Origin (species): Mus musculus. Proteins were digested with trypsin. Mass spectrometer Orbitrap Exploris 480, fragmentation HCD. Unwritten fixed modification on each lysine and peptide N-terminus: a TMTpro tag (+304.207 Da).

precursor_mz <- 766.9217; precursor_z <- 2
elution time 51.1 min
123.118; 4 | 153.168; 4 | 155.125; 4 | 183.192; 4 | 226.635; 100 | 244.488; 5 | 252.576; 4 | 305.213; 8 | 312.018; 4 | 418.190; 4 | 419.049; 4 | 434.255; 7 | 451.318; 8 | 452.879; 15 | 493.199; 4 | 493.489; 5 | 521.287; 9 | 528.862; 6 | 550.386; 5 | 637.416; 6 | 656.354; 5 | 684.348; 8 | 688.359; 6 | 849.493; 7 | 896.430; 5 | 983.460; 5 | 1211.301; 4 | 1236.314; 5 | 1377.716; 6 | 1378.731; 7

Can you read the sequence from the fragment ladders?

Precursor record: m/z 766.9217 | charge 2+ | neutral mass 1531.829 Da.

The y ladder begins at 19.018 (water plus a proton) and is read from the C-terminus:
y1 451.318: +432.300 = K(+304.21)
y2 550.386: +99.068 = V
y3 637.416: +87.030 = S
y5 849.493: +212.077 = possibly D + P
From the final y ion to the whole peptide (MH+): 683.34 = residues not identified by this step

b fragments, read from the N-terminus, starting with one proton (1.007):
b1 434.255: +433.248 = E with the terminal +304.21
b2 521.287: +87.032 = S
b3 684.348: +163.061 = Y
b5 896.430: +212.082 = possibly D + P
b6 983.460: +87.030 = S
The gap from the last b ion to the whole peptide (MH+, less water) is 531.37, which corresponds to possibly K(+304.21) + V

Reading, N- to C-terminus: ESY{212.082}SVK (unresolved stretches are given as masses).

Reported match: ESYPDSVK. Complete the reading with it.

The gap of 212.082 is PD, calculated 212.080.
Whole peptide: calculated 1531.838 Da, measured 1531.829.

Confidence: 99%
Peak assignments:
305.21,intact tag
434.26,b1
451.32,y1
521.29,b2
550.39,y2
637.42,y3
656.35,a3
684.35,b3
849.49,y5
896.43,b5
983.46,b6